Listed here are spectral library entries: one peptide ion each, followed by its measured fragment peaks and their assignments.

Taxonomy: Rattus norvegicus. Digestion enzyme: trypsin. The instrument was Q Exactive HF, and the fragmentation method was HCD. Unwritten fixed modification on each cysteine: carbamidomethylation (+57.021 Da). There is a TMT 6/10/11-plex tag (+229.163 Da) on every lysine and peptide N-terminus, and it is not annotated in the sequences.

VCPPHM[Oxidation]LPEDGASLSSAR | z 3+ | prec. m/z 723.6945
107.968[51],110.072[133] imm. H,121.054[43],133.043[32] imm. C(cam),136.076[50],175.120[138] y1,230.171[182] tag ion,233.132[45],245.139[49],248.182[149],
276.194[36],289.161[67],293.665[94],304.287[36],329.239[53] b1,342.132[55] int(PED),376.275[106],396.724[440],410.219[35],410.721[742] b5++,
438.243[61],438.746[65],452.241[455],484.239[746] b6++,489.270[259] b2,494.785[64],508.781[120],526.782[80],540.782[208] b7++,545.263[112] y11++,
586.325[54] b3,620.339[40] y6,630.337[31],690.364[40],691.382[71] y7,692.375[50],696.370[35],702.361[342] precursor-CH4SO+++,703.373[99],707.610[32],
707.868[33],708.131[32],717.386[45],717.722[131],718.040[83],748.397[268] y8,820.440[119] b5,821.428[42],840.904[35] y16++,863.425[165] y9,
903.467[38] b6-CH4SO,912.478[33],921.448[36],940.493[37],941.013[38],992.468[104] y10,1006.025[44],1007.517[72],1007.995[33],1071.500[50] y11-H2O,
1089.520[1000] y11,1202.606[176] y12,1285.632[67],1349.614[45]
Estimated probability: 99%